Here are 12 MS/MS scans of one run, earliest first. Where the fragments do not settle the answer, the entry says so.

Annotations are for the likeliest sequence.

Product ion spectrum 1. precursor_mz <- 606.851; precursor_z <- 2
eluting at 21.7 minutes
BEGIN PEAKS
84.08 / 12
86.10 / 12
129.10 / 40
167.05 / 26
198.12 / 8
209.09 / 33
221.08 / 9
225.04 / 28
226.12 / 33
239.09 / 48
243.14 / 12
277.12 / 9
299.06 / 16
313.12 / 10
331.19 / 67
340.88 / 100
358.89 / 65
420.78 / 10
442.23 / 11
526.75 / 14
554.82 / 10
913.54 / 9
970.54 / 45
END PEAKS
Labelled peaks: {"y(3)": 331.19, "y(8)": 913.54, "b(2)": 243.14, "y(1)-H2O": 129.10, "y(4)-NH3": 442.23, "b(2)-NH3": 226.12, "imm K-NH3": 84.08, "imm L/I": 86.10}
Peptide call: NKGDILIQPSK
Certainty: 80%

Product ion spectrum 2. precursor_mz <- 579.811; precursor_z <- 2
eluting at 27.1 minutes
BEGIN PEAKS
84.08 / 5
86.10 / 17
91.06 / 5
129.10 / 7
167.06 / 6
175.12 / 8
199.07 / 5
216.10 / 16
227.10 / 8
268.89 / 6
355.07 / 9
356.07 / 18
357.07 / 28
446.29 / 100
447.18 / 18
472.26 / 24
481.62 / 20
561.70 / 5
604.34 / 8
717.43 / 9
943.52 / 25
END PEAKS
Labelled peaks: none made
Peptide call: no peptide assigned

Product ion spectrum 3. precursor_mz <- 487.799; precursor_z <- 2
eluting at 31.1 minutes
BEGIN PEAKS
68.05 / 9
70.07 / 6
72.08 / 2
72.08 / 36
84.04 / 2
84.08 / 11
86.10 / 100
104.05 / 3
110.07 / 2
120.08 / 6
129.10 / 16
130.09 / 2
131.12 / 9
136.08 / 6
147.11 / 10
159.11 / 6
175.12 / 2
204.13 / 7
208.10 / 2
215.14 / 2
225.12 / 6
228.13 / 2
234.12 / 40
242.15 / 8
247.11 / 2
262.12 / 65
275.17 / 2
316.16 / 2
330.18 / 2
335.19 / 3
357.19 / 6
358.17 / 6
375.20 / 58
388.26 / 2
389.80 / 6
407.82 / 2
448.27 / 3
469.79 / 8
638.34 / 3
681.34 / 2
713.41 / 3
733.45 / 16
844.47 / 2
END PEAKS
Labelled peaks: {"y(1)": 147.11, "y(3)": 335.19, "y(4)": 448.27, "y(7)": 733.45, "b(2)": 242.15, "y(1)-H2O": 129.10, "y(1)-NH3": 130.09, "y(8)-NH3": 844.47, "b(2)-NH3": 225.12, "imm Q-NH3": 84.04, "imm K-NH3": 84.08, "imm L/I": 86.10}
Peptide call: LQATIISTK
Certainty: 60%

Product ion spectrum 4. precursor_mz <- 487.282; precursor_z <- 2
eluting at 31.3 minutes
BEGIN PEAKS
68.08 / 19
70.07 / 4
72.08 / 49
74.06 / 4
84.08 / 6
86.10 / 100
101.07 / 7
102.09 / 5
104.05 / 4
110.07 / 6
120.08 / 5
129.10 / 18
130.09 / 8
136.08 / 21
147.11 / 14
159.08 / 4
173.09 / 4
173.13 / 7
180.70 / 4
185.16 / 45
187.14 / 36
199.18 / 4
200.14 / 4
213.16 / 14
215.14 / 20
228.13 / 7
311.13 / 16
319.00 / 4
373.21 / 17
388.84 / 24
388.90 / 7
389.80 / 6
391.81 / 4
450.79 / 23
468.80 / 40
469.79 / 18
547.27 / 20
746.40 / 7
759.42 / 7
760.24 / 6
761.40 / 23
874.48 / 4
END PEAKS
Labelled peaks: {"y(1)": 147.11, "y(3)": 373.21, "y(7)": 761.40, "y(8)": 874.48, "b(2)": 213.16, "y(1)-H2O": 129.10, "y(1)-NH3": 130.09, "a(2)": 185.16, "imm P": 70.07, "imm V": 72.08, "imm T": 74.06, "imm K-NH3": 84.08, "imm L/I": 86.10}
Peptide call: VLSLSTPEK
Certainty: 55%

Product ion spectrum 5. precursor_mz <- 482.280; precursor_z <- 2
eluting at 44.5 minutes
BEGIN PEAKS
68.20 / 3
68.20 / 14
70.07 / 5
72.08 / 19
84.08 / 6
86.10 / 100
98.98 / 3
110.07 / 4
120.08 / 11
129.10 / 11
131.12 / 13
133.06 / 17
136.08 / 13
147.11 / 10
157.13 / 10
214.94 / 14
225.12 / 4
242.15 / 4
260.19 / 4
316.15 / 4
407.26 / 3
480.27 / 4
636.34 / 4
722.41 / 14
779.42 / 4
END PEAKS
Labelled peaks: {"y(1)": 147.11, "y(2)": 260.19, "y(3)": 407.26, "y(6)": 722.41, "b(2)": 242.15, "y(1)-H2O": 129.10, "b(2)-NH3": 225.12, "internal-SDI": 316.15, "imm K-NH3": 84.08, "imm L/I": 86.10, "imm F": 120.08}
Peptide call: LQSDIFLK
Certainty: 75%

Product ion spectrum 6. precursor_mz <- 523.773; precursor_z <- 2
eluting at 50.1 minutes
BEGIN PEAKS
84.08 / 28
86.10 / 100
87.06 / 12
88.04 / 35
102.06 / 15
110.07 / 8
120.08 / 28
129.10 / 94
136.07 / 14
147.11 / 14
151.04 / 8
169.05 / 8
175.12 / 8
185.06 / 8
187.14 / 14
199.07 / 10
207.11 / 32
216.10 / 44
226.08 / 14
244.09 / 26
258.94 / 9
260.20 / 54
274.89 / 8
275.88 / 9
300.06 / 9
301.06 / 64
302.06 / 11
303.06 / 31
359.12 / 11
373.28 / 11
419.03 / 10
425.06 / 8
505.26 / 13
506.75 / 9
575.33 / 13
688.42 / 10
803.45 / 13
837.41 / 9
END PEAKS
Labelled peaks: {"y(2)": 260.20, "y(3)": 373.28, "y(5)": 575.33, "y(6)": 688.42, "y(7)": 803.45, "b(2)": 244.09, "b(3)": 359.12, "b(2)-H2O": 226.08, "a(1)": 87.06, "a(2)": 216.10, "imm K-NH3": 84.08, "imm L/I": 86.10, "imm D": 88.04, "imm E": 102.06}
Peptide call: NEDLSDIKL
Certainty: 85%
Matched intensity: 47%; Protein match: Ribosome biogenesis protein UTP30 (UTP30, P36144); Residues the ladder does not order: N1-E2, S5-D6, K8-L9

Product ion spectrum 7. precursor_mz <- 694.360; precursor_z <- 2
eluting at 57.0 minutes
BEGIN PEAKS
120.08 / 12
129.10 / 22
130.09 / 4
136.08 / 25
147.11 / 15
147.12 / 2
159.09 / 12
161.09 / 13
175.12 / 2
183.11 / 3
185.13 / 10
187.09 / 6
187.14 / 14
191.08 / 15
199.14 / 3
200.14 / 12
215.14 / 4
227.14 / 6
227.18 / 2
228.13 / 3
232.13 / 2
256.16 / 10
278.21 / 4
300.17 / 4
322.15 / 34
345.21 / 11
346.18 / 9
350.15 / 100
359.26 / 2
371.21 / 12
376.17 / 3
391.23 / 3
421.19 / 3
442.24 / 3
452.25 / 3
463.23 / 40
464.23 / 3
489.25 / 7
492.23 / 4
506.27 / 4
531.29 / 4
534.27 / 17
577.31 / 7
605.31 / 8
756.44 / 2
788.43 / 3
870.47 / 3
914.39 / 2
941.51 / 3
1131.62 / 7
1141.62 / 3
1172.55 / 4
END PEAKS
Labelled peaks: none made
Peptide call: unknown

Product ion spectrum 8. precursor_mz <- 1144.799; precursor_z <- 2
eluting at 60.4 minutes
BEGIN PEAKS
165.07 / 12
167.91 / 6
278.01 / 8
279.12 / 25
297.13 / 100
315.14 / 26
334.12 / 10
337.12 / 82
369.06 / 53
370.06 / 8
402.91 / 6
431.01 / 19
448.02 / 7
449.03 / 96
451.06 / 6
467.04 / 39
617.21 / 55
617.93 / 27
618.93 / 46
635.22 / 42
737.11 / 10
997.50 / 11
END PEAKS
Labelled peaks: none made
Peptide call: unknown

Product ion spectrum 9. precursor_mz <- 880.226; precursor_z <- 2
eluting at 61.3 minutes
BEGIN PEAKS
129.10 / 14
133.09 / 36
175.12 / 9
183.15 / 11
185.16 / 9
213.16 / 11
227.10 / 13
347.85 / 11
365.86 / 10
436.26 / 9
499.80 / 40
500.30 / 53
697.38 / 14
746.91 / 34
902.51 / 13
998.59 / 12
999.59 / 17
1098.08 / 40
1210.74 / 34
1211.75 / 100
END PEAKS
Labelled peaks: none made
Peptide call: none found

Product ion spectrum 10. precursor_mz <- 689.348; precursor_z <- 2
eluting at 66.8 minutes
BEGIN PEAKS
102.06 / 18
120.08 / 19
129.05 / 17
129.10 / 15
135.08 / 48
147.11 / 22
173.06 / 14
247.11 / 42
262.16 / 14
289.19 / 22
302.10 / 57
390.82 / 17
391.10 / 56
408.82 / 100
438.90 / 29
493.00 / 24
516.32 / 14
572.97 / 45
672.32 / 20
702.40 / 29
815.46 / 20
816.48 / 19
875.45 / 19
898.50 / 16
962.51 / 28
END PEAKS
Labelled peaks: none made
Peptide call: unknown

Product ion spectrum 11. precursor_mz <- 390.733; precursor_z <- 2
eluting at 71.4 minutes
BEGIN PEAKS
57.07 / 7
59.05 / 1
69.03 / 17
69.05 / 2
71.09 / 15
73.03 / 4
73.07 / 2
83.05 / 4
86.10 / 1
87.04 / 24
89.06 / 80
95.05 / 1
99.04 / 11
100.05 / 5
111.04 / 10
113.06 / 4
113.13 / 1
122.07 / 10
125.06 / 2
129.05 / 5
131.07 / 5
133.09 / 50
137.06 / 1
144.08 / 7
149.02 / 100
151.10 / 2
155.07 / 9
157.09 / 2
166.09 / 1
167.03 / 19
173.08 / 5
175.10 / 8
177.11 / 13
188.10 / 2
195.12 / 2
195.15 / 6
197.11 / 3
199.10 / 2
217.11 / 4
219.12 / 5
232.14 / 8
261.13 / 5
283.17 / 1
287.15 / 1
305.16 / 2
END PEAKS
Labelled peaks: none made
Peptide call: not identified

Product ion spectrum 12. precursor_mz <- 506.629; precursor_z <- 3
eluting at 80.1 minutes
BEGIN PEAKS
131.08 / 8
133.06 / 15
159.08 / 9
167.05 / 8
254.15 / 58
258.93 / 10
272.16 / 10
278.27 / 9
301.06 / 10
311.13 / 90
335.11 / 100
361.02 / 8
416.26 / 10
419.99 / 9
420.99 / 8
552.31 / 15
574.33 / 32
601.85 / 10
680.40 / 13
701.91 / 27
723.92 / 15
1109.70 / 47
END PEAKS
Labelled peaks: none made
Peptide call: unknown

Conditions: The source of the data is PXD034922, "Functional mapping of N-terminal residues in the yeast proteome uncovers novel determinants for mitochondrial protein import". Sample origin: Saccharomyces cerevisiae. Sample details: strain: BY4741; material: cells; genotype: NAT3-protein A tagged; treatment: bait Nat3p (NatB); extract: IgG affinity purification of translating ribosomes (sel-TRAP). Proteolytic enzyme: trypsin. Acquisition: HCD on Q Exactive.